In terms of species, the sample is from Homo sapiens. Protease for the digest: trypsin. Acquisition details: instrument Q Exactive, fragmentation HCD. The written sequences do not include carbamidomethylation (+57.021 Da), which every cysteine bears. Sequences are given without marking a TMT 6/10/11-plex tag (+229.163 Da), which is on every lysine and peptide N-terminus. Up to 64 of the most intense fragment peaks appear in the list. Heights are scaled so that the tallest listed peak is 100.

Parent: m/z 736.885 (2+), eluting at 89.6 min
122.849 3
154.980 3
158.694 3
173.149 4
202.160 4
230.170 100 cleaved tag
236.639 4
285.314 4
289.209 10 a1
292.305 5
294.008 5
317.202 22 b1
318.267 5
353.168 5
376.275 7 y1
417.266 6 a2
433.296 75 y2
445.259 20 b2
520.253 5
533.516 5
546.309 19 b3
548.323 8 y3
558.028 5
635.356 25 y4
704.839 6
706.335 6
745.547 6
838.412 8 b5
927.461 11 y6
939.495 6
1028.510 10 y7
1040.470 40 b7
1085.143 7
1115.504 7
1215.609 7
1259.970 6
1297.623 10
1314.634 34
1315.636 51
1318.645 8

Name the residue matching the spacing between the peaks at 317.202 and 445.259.
The difference is 128.057, which corresponds to glutamine (Q), residue mass 128.059.

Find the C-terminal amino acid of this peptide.
Lysine, symbol K.

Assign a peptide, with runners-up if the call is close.
SQTYESDGK - 99%

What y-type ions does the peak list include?
y1, y2, y3, y4, y6 and y7.

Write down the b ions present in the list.
b1, b2, b3, b5 and b7.

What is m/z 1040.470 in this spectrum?
The peak at m/z 1040.470 belongs to b7, i.e. the first 7 residues (SQTYESD), charge 1+.

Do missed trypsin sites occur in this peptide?
Missed cleavages: none.